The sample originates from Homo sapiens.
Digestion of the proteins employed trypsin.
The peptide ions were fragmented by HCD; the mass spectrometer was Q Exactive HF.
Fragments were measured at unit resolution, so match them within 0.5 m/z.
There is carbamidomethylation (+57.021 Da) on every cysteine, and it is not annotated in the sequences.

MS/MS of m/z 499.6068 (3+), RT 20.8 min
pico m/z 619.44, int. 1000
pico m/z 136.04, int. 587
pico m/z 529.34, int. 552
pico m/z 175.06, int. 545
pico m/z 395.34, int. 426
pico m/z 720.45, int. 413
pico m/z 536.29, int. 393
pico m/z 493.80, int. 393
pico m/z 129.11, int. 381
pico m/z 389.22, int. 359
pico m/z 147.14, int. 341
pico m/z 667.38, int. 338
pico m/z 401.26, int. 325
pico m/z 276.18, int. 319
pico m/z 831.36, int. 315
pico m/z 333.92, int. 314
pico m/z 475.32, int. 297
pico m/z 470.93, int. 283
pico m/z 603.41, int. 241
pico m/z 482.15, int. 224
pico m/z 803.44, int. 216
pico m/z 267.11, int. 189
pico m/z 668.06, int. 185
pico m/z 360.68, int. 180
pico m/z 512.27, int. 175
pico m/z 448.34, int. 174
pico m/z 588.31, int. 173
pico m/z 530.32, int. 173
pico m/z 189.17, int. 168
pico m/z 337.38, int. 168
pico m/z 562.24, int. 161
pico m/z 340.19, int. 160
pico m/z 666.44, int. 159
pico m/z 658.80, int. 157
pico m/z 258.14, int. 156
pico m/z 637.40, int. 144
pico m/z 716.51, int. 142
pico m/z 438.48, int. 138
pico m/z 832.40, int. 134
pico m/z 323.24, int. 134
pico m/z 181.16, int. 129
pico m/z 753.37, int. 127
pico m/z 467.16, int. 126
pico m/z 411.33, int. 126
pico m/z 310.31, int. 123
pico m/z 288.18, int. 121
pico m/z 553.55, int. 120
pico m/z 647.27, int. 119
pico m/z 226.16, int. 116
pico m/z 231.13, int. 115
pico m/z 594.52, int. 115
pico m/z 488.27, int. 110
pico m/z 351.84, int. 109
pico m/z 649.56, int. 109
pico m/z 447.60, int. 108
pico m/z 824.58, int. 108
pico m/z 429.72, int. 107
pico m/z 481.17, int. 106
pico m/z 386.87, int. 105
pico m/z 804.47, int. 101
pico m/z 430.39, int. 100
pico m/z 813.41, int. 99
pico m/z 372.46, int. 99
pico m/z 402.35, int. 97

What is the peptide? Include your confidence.
YQRPQASHQLLR (prob. 99%)

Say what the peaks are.
- 136.04: Y immonium
- 175.06: y1
- 288.18: y2
- 333.92: y5^2
- 337.38: b5^2
- 401.26: y3
- 402.35: y3 M+1
- 448.34: b3
- 493.80: prec-H2O^3
- 512.27: y4-NH3
- 529.34: y4
- 530.32: y4 M+1
- 603.41: y10^2
- 666.44: y5
- 667.38: y11^2
- 753.37: y6
- 824.58: y7
- 831.36: b7
- 832.40: b7 M+1

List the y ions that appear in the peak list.
y1, y2, y3, y4, y5, y6, y7, y10 and y11.